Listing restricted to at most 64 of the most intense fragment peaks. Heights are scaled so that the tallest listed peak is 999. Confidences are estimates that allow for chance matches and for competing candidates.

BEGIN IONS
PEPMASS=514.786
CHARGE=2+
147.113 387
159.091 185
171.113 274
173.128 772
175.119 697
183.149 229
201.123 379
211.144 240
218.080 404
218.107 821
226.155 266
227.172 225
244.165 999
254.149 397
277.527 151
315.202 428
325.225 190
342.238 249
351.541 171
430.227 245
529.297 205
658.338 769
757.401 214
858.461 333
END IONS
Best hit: GLTVEVDAPK (0.99)
Mods: none; Intensity explained: 61%; Cleavages seen: 8 of 9; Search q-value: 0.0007; From protein: Keratin, type I cytoskeletal 18 (KRT18, P05783); Residues: 232-241; Taxon: Homo sapiens; Specificity: one end was not made by the enzyme; Order not fixed by the main ion series: G1-L2
Fragment matches: y1+ at 147.113, b2+ at 171.113, int. TV-CO at 173.128, int. TV at 201.123, y2-H2O+ at 226.155, y2+ at 244.165, b3-H2O+ at 254.149, y3+ at 315.202, y4+ at 430.227, y5+ at 529.297, y6+ at 658.338, y7+ at 757.401, y8+ at 858.461

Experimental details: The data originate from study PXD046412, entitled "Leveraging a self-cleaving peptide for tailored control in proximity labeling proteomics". Taxonomy: Homo sapiens. Sample conditions: material: cells; extract: streptavidin pull-down of biotinylated proteins. Digestion: trypsin. Source instrument: Q Exactive HF. Where isotope peaks gave a fragment's charge, it was converted to its singly charged m/z.